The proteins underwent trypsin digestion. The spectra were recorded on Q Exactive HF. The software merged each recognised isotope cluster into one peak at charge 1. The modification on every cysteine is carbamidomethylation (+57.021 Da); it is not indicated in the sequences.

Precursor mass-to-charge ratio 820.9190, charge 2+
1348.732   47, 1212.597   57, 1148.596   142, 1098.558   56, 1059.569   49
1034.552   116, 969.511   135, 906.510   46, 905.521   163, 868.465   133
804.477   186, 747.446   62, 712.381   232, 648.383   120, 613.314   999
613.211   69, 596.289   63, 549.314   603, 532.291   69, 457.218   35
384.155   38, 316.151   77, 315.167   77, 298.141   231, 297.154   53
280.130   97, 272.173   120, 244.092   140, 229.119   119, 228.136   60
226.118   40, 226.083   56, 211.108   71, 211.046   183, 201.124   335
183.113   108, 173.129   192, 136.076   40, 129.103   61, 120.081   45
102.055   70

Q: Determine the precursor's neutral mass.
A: Computed: 1639.823 Da. Method: (m/z − 1.00728) × 2.

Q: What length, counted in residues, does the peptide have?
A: It has 15 residues.

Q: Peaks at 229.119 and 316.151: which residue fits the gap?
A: The interval measures 87.032 and matches serine (S), residue mass 87.032.

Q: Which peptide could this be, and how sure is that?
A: EVSLNETGVVPPM(+15.99)PR
Confidence in the match: 0.99

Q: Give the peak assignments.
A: 272.173 y2, 613.314 y5, 712.381 y6, 868.465 y8, 969.511 y9, 1098.558 y10, 1212.597 y11, 229.119 b2, 316.151 b3, 549.314 y5-CH4SO, 596.289 y5-NH3, 648.383 y6-CH4SO, 804.477 y8-CH4SO, 905.521 y9-CH4SO, 1348.732 y13-CH4SO, 211.108 b2-H2O, 298.141 b3-H2O, 102.055 a1, 201.124 a2, 226.083 int NE-H2O, 228.136 int LN, 244.092 int NE, 297.154 int SLN-H2O, 315.167 int SLN

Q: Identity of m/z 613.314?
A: m/z 613.314 corresponds to y5, i.e. the last 5 residues (PPMPR), charge 1+.

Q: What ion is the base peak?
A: Assignment for m/z 613.314: y5, i.e. the last 5 residues (PPMPR), charge 1+.

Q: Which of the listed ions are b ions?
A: b2 and b3.